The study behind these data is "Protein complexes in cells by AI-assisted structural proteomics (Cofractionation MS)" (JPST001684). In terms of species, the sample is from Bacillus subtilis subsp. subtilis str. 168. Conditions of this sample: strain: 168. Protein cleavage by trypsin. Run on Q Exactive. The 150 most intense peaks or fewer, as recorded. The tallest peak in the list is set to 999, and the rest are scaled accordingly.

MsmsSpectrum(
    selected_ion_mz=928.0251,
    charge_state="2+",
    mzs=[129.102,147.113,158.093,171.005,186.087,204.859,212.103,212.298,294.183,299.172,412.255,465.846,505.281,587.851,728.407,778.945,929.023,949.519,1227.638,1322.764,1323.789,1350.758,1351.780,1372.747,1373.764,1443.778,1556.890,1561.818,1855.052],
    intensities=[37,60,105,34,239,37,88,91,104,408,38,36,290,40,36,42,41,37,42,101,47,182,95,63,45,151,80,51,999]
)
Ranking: {"NAIIATGSRPIE(me)LPNFK": 0.55, "NAIIATGSR(me)PIELPNFK": 0.30}
Organism: Bacillus subtilis; Precursor neutral mass: 1854.036 Da
Interpreted peaks (first sequence):
| m/z | ion |
|---|---|
| 147.113 | y1 |
| 294.183 | y2 |
| 505.281 | y4 |
| 1372.747 | y12 |
| 1443.778 | y13 |
| 1556.890 | y14 |
| 778.945 | y14++ |
| 186.087 | b2 |
| 299.172 | b3 |
| 412.255 | b4 |
| 728.407 | b8 |
| 1350.758 | b13 |
| 129.102 | y1-H2O |
| 158.093 | a2 |
| 1855.052 | precursor |
| 212.103 | internal PN |